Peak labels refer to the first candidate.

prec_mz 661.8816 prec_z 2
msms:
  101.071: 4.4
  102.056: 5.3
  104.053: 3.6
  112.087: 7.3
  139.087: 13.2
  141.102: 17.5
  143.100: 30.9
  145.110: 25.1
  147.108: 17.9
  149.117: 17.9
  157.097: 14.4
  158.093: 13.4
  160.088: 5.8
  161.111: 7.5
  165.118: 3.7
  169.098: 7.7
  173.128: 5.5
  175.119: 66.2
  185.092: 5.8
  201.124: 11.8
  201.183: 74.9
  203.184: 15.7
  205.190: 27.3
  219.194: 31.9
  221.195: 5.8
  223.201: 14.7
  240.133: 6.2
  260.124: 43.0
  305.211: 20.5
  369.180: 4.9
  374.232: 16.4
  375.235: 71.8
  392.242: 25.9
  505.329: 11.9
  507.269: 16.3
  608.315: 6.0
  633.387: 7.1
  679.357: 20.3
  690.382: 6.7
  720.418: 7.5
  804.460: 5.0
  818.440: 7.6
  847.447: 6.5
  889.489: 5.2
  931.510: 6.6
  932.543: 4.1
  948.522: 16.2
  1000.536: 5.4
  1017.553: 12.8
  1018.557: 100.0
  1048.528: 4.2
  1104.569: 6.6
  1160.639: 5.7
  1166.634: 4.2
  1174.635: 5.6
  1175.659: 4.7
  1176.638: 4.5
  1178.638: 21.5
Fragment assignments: 375.235 is y3, 175.119 is y1, 392.242 is b1, 305.211 is cleaved tag, 948.522 is b6, 158.093 is y1-NH3, 505.329 is b2, 818.440 is y7, 720.418 is b4, 112.087 is Imm-R-NH3, 633.387 is b3, 690.382 is y6, 931.510 is y8, 101.071 is Imm-Q
Likeliest peptide: [iTRAQ8plex]-SLQSIDTVR
Confidence in the match: 99%
Calculated monoisotopic mass: 1321.7508 Da | Intensity explained: 29% | Cleavages seen: 6 of 8 | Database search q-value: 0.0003 | Precursor neutral mass: 1321.749 Da | Order not fixed by the main ion series: I5-D6, T7-V8

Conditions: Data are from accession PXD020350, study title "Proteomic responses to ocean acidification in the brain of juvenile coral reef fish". Sample source (organism): Acanthochromis polyacanthus. Experimental condition: material: whole brain; time: juvenile, 5 weeks old; extract: protein, tryptic peptides, SCX fractionated; mixed channels: control and elevated CO2 (short-term, long-term, inter-generational) for sensitive and tolerant parental phenotypes. The peptides come from proteins digested with trypsin. Instrument: Q Exactive HF.